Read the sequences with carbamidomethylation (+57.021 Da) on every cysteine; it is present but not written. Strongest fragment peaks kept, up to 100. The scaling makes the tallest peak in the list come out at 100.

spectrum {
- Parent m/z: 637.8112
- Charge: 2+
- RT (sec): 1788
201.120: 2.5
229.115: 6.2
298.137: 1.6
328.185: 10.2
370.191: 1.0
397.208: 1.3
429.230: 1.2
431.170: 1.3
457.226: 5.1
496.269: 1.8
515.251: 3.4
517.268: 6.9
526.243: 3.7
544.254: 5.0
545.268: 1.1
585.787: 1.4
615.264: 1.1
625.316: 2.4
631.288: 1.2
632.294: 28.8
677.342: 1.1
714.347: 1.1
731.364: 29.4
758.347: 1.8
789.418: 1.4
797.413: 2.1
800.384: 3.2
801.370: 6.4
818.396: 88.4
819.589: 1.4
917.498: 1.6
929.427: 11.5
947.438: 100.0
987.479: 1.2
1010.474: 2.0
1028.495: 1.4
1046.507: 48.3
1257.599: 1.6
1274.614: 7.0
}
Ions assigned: a2+ (201.120), b2+ (229.115), b3+ (328.185), a4+ (429.230), b4+ (457.226), y4+ (517.268), b5-H2O+ (526.243), b5+ (544.254), y5-NH3+ (615.264), b6-H2O+ (625.316), y5+ (632.294), y6+ (731.364), b7+ (758.347), y7-H2O+ (800.384), y7-NH3+ (801.370), y7+ (818.396), y8-H2O+ (929.427), y8+ (947.438), y9-H2O+ (1028.495), y9+ (1046.507), p+ (1274.614)
Assignment: DLVESVDNLDR
Reliability: confident, 99%
Alternatives: none in contention
Mods: none
Chemical formula: C52H87N15O22
Intensity explained: 93%
Bonds covered: 6 of 10
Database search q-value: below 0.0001
Source protein: GrpE protein homolog (PDIGIT_LOCUS12361, A0A9W4UN33)
Position in protein: 120-130
Observed mass: 1273.608 Da
Order taken from the database: D1-L2, N8-R11

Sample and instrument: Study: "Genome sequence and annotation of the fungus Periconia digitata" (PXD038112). Species of origin: Periconia digitata. The sample: strain: Y3 (CNCM I-4278); material: mycelium. Protease used: trypsin. The data come from timsTOF Pro.